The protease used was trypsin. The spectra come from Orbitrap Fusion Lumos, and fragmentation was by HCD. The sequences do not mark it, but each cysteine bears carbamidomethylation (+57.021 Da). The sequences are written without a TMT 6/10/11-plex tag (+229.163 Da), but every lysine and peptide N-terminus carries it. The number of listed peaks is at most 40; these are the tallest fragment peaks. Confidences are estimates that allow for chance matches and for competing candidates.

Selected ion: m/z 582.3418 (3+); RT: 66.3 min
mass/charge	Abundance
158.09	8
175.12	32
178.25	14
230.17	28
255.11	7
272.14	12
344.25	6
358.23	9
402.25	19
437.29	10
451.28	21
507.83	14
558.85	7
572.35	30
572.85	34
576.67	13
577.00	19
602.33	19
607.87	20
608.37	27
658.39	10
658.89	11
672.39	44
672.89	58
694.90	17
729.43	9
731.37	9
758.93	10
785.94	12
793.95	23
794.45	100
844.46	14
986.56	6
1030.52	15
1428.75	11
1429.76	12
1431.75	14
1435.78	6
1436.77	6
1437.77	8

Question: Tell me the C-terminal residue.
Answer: Arginine, R.

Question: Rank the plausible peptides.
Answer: QKGELEAEINR (very high, 99%)

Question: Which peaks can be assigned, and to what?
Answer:
y1: 175.12
y3: 402.25
y5: 602.33
y6: 731.37
y7: 844.46
y9: 1030.52
b1: 358.23
b4 2+: 451.28
b5 2+: 507.83
b6 2+: 572.35
b7 2+: 607.87
b8 2+: 672.39
y1-NH3: 158.09
y2-NH3: 272.14
precursor-NH3 3+: 576.67
tag ion: 230.17
b6 2+ isotope: 572.85
precursor-NH3 3+ isotope: 577.00
b7 2+ isotope: 608.37
b8 2+ isotope: 672.89

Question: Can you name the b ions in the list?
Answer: b1, b4, b5, b6, b7 and b8.

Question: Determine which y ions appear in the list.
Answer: y1, y3, y5, y6, y7 and y9.